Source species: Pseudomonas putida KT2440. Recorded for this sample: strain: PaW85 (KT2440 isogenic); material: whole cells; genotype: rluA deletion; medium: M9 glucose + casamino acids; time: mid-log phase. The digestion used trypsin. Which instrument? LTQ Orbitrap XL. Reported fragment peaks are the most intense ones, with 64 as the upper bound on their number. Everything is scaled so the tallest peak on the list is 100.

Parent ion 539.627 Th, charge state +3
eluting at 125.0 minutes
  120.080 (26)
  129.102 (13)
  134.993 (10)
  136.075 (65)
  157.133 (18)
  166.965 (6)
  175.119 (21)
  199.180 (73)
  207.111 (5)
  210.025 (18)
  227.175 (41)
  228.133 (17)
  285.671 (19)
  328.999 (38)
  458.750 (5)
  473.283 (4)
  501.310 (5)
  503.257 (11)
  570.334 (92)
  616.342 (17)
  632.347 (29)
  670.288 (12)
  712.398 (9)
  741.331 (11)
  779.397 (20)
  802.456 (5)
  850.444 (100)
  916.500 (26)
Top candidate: RFSQLINGMPAGAVR
Confidence: fairly confident
PTMs: none
Calculated monoisotopic mass: 1615.8617 Da
Explained intensity: 33%
Bond coverage: 5 of 14
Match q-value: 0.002
Source protein: Exopolyphosphatase (ppx, Q88CG5)
Residues: 70-84
Precursor neutral mass: 1615.859 Da
Order not shown by the fragments: R1-L5, I6-G8, A11-V14
Ions assigned: 120.080 [imm F]; 175.119 [y1]; 228.133 [GAV internal]; 285.671 [y6^2]; 458.750 [b8^2]; 473.283 [y5]; 570.334 [y6]; 632.347 [b5]; 916.500 [b8]